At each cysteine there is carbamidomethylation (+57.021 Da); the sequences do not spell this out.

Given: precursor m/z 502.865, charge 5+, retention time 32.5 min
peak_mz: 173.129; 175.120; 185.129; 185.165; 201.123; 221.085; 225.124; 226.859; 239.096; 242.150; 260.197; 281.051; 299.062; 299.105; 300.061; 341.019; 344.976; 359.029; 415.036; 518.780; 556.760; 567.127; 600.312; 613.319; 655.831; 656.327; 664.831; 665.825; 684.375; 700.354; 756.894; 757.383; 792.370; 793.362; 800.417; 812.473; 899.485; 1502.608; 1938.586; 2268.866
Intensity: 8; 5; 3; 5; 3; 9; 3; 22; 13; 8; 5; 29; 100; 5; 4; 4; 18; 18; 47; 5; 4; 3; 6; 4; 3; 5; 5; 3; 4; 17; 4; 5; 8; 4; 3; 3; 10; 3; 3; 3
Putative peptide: LQALKDGGGASLAEYHSKASEHLK
Reliability: 0.99
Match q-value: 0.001
Taxon: Equus caballus
Annotation: y12++ at 700.354 | y8+ at 899.485 | b2+ at 242.150 | y10++ at 600.312 | y2+ at 260.197 | y11-NH3++ at 656.327 | y11++ at 664.831 | y9++ at 518.780 | y13++ at 756.894 | y5+ at 613.319 | y6+ at 684.375 | y11-H2O++ at 655.831 | y14++ at 800.417 | y7+ at 812.473 | b2-NH3+ at 225.124

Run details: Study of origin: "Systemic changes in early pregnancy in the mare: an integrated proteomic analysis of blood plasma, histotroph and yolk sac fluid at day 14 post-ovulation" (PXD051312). The sample under study is from Equus caballus. Experimental condition: health: non-pregnant; time: day 14 post-ovulation. The proteins had been digested by trypsin. Peptide fragmentation: HCD.